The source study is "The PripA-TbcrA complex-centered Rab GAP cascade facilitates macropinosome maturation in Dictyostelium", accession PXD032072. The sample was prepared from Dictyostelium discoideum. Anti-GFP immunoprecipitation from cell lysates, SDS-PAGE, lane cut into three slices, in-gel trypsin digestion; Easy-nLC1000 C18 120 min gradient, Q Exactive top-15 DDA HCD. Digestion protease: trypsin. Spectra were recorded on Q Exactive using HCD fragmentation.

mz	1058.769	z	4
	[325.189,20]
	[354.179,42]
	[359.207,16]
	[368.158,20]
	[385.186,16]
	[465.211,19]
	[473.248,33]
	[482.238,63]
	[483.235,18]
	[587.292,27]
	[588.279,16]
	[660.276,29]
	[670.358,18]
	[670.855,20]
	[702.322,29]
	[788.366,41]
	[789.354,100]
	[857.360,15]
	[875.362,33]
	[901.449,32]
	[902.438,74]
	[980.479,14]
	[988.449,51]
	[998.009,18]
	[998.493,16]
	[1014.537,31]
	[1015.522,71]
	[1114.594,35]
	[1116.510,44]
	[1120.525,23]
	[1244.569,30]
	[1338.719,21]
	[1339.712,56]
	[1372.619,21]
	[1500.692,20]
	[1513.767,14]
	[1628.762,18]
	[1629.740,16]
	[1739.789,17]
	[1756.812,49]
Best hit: HGSTNYSQLQQQQQQPQQQPQQQSSPQVIISN[Deamidated]NNSPR
Reliability: low, 55%
Next best: HGSTNYSQLQQQQQQPQQQPQQQSSPQVIISNN[Deamidated]NSPR (low, 40%)
The doubt is over which residue is modified.
Measured neutral mass: 4231.047 Da
Annotated peaks for the leading candidate:
325.19,PQV internal
354.18,QQP internal
359.21,y(3)
385.19,QQQ internal
473.25,y(4)
482.24,QQQP internal
587.29,y(5)
660.28,b(6)
670.36,y(12)++
670.86,y(12)++ isotope
702.32,y(6)
789.35,y(7)
857.36,b(8)-H2O
875.36,b(8)
902.44,y(8)
988.45,b(9)
998.01,y(18)++
998.49,y(9)-NH3
1015.52,y(9)
1114.59,y(10)
1116.51,b(10)
1244.57,b(11)
1339.71,y(12)
1372.62,b(12)
1500.69,b(13)
1513.77,y(14)
1628.76,b(14)
1739.79,b(15)-NH3
1756.81,b(15)